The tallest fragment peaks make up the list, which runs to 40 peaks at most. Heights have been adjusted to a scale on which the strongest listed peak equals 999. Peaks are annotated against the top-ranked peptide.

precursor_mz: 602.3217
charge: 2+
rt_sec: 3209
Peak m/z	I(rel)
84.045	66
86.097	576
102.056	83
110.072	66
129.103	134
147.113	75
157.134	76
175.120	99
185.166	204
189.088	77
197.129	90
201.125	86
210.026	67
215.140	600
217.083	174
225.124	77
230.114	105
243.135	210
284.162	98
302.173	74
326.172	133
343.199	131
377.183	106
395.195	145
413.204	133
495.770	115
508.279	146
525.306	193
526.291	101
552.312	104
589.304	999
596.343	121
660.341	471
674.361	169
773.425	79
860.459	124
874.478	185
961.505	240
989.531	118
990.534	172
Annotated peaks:
147.113 → y1
395.195 → y3
589.304 → y5
660.341 → y6
773.425 → y7
860.459 → y8
961.505 → y9
243.135 → b2
129.103 → y1-H2O
377.183 → y3-H2O
525.306 → y5-CH4SO
596.343 → y6-CH4SO
225.124 → b2-H2O
326.172 → b3-H2O
413.204 → b4-H2O
526.291 → b5-H2O
102.056 → a1
215.140 → a2
189.088 → TS internal
201.125 → SL internal
284.162 → ITS-H2O internal
302.173 → ITS internal
84.045 → Imm-E-H2O
86.097 → Imm-L/I
Putative peptide: EITSLAPPTM[Oxidation]K (prob. 99%)
Modified residues: oxidation on M10
Chemical formula: C52H90N12O18S
Theoretical neutral mass: 1202.6217 Da
Bond coverage: 7 of 10
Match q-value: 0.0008

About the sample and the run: Proteolysis was carried out with trypsin. Acquisition details: instrument Q Exactive, fragmentation HCD.